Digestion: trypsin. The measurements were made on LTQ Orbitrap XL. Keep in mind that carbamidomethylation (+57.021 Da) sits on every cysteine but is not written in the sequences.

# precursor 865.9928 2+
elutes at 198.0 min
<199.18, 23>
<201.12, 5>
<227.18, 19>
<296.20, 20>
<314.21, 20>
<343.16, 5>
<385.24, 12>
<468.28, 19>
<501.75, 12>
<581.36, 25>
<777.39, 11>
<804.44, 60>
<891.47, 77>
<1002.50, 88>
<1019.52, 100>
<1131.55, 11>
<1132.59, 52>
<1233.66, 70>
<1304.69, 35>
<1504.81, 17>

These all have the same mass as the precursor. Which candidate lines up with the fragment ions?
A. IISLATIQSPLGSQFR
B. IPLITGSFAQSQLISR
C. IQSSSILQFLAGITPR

A; IISLATIQSPLGSQFR. Matched b and y ions per candidate: 8 for A, 0 for B and 0 for C.

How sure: probable
Fragment assignments: 1019.52 (y9), 1002.50 (y9-NH3), 891.47 (y8), 1233.66 (y11), 804.44 (y7), 1304.69 (y12), 581.36 (b6-H2O), 199.18 (a2), 314.21 (b3), 296.20 (b3-H2O), 227.18 (b2), 1504.81 (y14), 385.24 (int(ISLA)), 501.75 (y9-NH3 2+), 201.12 (int(IS))